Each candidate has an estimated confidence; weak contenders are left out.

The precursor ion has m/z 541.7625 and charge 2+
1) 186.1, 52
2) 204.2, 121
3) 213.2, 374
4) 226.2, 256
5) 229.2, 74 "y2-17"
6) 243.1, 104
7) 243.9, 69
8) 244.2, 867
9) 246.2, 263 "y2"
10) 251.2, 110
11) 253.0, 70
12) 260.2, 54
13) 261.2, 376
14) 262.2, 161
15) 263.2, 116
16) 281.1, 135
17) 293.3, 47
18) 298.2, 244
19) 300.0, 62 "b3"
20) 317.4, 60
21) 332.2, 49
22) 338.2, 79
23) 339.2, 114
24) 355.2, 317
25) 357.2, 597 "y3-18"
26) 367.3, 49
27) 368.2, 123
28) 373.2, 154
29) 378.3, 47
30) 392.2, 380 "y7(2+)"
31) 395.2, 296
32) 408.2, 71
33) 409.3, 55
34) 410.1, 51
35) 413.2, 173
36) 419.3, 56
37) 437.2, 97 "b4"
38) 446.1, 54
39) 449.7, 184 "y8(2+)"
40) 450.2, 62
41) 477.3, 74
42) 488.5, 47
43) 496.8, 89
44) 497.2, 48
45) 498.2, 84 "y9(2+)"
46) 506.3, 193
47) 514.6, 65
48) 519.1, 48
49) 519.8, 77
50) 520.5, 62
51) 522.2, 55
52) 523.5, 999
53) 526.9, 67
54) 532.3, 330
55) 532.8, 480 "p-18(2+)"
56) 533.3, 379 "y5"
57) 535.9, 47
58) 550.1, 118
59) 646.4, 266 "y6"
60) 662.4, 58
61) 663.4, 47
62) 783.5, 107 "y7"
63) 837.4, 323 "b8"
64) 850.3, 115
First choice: SPDHLSAEAR (confidence 0.99)
PTMs: none | Chemical formula: C44H71N15O17 | Calculated mass: 1081.5152 Da | Cleavages seen: 6 of 9 | Protein: non-specific serine/threonine protein kinase (AB1Y20_019401, A0AB34JUI1) | Protein positions: 269-278 | Organism: Prymnesium parvum

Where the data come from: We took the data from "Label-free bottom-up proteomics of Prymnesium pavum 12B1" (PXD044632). Source species: Prymnesium parvum. Lyophilized cells lysed in urea/SDS buffer, sonicated, reduced (DTT), alkylated (IAA), trypsin digested; nanoLC C18 (150 mm) 183-min gradient, Orbitrap Fusion positive mode, data-dependent HCD with ion-trap MS2. Recorded for this sample: strain: 12B1; material: lyophilized cell pellet; extract: tryptic peptides (urea/SDS lysate). Digest: trypsin. Instrument used: Orbitrap Fusion. Fragmentation used: CID. Fragment masses are of low resolution, good to about 0.5 m/z.